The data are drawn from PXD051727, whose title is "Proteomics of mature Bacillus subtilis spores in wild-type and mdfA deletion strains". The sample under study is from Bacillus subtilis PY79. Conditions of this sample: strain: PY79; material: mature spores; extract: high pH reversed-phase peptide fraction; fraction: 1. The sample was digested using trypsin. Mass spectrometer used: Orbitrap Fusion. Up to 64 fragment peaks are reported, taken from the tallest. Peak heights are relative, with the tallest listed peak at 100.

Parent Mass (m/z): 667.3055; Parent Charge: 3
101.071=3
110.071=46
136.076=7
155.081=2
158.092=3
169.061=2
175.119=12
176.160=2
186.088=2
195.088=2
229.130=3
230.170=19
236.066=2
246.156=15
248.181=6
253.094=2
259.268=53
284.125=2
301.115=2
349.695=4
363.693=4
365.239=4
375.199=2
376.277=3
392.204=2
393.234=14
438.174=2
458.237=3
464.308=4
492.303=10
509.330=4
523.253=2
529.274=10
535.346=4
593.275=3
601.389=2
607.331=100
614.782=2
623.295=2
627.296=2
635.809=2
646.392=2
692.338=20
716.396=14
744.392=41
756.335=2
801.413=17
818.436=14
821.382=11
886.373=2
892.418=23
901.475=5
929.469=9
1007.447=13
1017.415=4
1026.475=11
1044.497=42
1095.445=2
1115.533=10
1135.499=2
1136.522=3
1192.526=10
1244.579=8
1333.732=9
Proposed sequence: (+229.16)-YVDHGQDAEYAM(+15.99)EAR
How sure: confident
Other contenders: none found
Mods: a TMT 6/10/11-plex tag on the N-terminus and oxidation on M12; Molecular formula: C82[13C]4H127N22[15N]O30S; Calculated monoisotopic mass: 1998.8944 Da; Intensity explained: 78%; Bond coverage: 13 of 14; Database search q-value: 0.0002; Order taken from the database: A11-M12
Assignments:
ion	m/z
imm. Q	101.07
imm. H	110.07
imm. Y	136.08
y1-NH3	158.09
y1	175.12
int GQ	186.09
int HG	195.09
y2-NH3	229.13
tag ion	230.17
y2	246.16
int DH	253.09
int GQD	301.12
b4-H2O++	363.69
a1	365.24
y3	375.20
b5-H2O++	392.20
b1	393.23
int DHGQ	438.17
y4-CH4SO	458.24
a2	464.31
b2	492.30
y5-CH4SO	529.27
y5	593.28
b3	607.33
y6-CH4SO	692.34
a4	716.40
b4	744.39
y6	756.34
b5	801.41
y7-CH4SO	821.38
y8-CH4SO	892.42
a6	901.48
b6	929.47
y9-CH4SO	1007.45
b7	1044.50
b8	1115.53
y10-CH4SO	1135.50
y11-CH4SO	1192.53
b9	1244.58